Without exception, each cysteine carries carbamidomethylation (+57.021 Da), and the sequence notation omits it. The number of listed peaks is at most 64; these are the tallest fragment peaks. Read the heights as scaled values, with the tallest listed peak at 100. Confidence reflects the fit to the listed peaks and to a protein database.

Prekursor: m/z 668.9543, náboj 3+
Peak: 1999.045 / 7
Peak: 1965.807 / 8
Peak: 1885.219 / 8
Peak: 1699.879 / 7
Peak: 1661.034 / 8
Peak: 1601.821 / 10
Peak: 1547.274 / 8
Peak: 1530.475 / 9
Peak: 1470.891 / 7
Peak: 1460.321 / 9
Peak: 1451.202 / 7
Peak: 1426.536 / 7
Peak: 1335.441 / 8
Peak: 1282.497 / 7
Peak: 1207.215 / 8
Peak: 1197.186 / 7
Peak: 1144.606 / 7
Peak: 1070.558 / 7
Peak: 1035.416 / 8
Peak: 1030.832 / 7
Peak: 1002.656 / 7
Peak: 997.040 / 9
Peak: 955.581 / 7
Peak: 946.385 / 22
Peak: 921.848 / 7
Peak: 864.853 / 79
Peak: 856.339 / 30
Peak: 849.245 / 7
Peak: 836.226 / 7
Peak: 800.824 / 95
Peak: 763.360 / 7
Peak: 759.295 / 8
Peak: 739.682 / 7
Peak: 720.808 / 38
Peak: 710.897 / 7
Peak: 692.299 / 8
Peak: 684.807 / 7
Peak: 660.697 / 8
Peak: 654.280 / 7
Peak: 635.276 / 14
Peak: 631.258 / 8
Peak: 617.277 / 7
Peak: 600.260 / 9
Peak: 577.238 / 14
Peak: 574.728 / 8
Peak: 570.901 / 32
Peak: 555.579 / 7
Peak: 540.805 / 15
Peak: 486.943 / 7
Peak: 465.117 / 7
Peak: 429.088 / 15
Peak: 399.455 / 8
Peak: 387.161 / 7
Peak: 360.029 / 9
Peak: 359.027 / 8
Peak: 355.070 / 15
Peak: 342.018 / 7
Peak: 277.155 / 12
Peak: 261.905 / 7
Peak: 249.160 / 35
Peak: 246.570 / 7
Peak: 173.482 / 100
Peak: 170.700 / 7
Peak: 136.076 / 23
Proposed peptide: IYQCGNAACERPSCYR (90%)
Molecular formula: C81H125N27O27S3
Monoisotopic mass: 2003.8400 Da
Explained intensity: 40%
Backbone bonds with an ion: 6 of 15
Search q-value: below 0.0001
Neutral mass: 2003.841 Da
Assignments: {"800.824": "y13++", "864.853": "y14++", "720.808": "y12++", "249.160": "a2", "856.339": "y14-NH3++", "136.076": "imm. Y", "946.385": "y15++", "635.276": "y10++", "277.155": "b2", "692.299": "y11++", "631.258": "y15+++"}

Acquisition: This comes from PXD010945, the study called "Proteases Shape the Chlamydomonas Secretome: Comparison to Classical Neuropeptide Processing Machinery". The sample derives from Chlamydomonas reinhardtii. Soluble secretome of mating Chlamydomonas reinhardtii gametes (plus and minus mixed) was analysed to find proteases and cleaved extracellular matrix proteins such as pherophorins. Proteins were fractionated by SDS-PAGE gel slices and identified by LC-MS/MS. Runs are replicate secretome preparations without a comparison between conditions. Sample conditions: material: soluble secretome of mating gametes; extract: SDS-PAGE gel slice, tryptic digest. Digestion: trypsin. Tandem mass spectra were obtained on Orbitrap Fusion by means of HCD fragmentation.